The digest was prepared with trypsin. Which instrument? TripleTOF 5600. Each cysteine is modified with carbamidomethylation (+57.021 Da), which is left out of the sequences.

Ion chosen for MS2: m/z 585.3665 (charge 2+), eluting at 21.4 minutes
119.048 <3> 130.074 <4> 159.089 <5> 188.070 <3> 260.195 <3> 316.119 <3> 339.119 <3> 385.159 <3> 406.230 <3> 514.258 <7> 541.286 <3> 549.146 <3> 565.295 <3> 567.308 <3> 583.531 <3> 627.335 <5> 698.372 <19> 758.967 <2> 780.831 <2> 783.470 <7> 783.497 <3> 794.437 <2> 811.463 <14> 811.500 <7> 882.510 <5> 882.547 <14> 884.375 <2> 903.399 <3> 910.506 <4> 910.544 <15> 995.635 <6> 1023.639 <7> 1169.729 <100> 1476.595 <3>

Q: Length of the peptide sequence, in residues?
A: 10 residues in total.

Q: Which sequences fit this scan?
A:
1) LRDELALVIK (99%)

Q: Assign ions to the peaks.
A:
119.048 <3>[none] 130.074 <4>[none] 159.089 <5>[none] 188.070 <3>[none] 260.195 <3>[y2] 316.119 <3>[none] 339.119 <3>[none] 385.159 <3>[none] 406.230 <3>[b7(2+)] 514.258 <7>[b4] 541.286 <3>[none] 549.146 <3>[none] 565.295 <3>[none] 567.308 <3>[none] 583.531 <3>[none] 627.335 <5>[b5] 698.372 <19>[b6] 758.967 <2>[none] 780.831 <2>[none] 783.470 <7>[a7] 783.497 <3>[none] 794.437 <2>[b7-NH3] 811.463 <14>[b7] 811.500 <7>[none] 882.510 <5>[y8-H2O] 882.547 <14>[none] 884.375 <2>[none] 903.399 <3>[none] 910.506 <4>[none] 910.544 <15>[b8] 995.635 <6>[none] 1023.639 <7>[b9] 1169.729 <100>[none] 1476.595 <3>[none]

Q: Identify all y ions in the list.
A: y2.

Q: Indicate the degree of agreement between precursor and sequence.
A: Calculated m/z 585.3663 implies an error of +0.4 ppm.

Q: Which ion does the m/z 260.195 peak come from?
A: Peak at m/z 260.195, assigned y2: the last 2 residues (IK), charge 1+.

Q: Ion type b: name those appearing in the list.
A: b4, b5, b6, b7, b8 and b9.